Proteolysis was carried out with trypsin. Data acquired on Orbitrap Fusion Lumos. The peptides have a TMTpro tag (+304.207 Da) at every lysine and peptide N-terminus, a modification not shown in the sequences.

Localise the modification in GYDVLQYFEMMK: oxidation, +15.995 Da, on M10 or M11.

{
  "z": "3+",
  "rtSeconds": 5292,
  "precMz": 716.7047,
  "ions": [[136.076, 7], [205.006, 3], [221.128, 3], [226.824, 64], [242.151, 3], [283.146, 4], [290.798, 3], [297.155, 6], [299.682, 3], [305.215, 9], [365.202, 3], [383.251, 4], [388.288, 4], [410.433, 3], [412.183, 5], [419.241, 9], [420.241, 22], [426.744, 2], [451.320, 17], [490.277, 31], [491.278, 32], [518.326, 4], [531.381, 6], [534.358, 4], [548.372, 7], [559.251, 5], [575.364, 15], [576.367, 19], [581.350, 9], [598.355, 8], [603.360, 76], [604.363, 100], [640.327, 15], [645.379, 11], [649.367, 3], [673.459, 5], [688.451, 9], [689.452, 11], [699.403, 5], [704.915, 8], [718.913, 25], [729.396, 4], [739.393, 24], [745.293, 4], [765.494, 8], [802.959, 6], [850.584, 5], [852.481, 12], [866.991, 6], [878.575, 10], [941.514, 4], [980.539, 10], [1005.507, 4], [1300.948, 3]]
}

M11 is the site: GYDVLQYFEMM[Oxidation]K. The signal assigned to y2++ at 299.682 and y2+ at 598.355 is compatible with M11 and not with M10.

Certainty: 98%
What each peak is:
ion	m/z
y1+ +K	451.320
y2+ +M[Oxidation]	598.355
y2++	299.682
y3+ +M	729.396
y3++	365.202
y5+ +FE	1005.507
b3+ +GYD	640.327
b4+ +V	739.393
b5+ +L	852.481
b6+ +Q	980.539
y2-CH4SO+	534.358
y5-CH4SO+	941.514
immonium Y	136.076
whole tag	305.215